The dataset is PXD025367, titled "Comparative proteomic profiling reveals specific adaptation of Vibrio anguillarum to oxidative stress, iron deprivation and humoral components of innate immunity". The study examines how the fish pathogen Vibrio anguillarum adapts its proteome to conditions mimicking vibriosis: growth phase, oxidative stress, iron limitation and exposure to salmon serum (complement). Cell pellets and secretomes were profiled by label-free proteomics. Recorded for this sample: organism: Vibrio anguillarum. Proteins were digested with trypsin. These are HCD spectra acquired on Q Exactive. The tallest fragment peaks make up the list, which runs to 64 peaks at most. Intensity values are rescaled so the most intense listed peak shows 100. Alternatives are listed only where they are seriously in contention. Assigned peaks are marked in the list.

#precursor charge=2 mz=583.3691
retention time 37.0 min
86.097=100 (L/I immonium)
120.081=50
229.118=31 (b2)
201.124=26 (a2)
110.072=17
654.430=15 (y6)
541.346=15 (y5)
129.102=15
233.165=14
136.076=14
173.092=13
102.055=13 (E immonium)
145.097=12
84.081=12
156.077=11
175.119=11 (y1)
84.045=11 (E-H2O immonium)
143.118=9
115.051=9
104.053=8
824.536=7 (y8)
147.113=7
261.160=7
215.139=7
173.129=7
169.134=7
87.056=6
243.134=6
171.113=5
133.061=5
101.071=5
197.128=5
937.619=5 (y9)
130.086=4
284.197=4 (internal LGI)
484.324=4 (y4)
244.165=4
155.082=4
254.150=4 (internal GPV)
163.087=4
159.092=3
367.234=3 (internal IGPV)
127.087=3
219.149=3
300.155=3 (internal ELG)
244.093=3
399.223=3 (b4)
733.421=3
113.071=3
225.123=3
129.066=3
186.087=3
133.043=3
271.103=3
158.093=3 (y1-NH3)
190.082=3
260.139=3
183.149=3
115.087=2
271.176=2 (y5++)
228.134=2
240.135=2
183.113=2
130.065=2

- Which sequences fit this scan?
  VELGIIGPVIR
Match confidence: 99%

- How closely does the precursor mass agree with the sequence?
  Theory gives m/z 583.3688; the error is then +0.5 ppm.

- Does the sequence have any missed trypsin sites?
  No site was missed.